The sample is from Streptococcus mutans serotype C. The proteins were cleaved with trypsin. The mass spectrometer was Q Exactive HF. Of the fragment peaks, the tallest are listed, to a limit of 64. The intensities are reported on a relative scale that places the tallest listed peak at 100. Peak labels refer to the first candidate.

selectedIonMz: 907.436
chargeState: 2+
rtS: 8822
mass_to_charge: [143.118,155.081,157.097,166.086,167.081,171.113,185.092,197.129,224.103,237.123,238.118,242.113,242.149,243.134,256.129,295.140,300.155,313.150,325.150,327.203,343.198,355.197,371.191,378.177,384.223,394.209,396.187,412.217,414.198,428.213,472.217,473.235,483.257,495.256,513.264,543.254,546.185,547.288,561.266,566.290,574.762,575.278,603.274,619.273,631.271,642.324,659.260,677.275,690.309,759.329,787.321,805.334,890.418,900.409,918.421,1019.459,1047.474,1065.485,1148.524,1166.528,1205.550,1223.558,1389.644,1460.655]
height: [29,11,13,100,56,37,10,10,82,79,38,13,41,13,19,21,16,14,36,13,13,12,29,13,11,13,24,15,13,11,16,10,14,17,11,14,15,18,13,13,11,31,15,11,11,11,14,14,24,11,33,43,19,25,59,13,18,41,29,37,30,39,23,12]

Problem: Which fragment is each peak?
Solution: y1 +F (166.09), y2 +A (237.12), b3 +AGL (242.15), b4 +E (371.19), b5 +G (428.21), b6 +F (575.28), b7 +D (690.31), b8 +D (805.33), b9 +I (918.42), b10 +F (1065.49), b11 +T (1166.53), b12 +G (1223.56), b8-H2O (787.32), b9-H2O (900.41), b10-H2O (1047.47), b11-H2O (1148.52), b12-H2O (1205.55), b15-H2O (1460.66), a4 (343.20), a6 (547.29), a9 (890.42), internal-GL-CO (143.12), internal-GP (155.08), internal-PS-CO (157.10), internal-PS-H2O (167.08), internal-GL (171.11), internal-PS (185.09), internal-GPS-H2O (224.10), internal-TGP-H2O (238.12), internal-GPS (242.11), internal-LE (243.13), internal-TGP (256.13), internal-GLE (300.16), internal-GPSA (313.15), internal-PSAV (355.20)

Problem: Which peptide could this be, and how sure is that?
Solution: AGLEGFDDIFTGPSAVAF, secure, 99%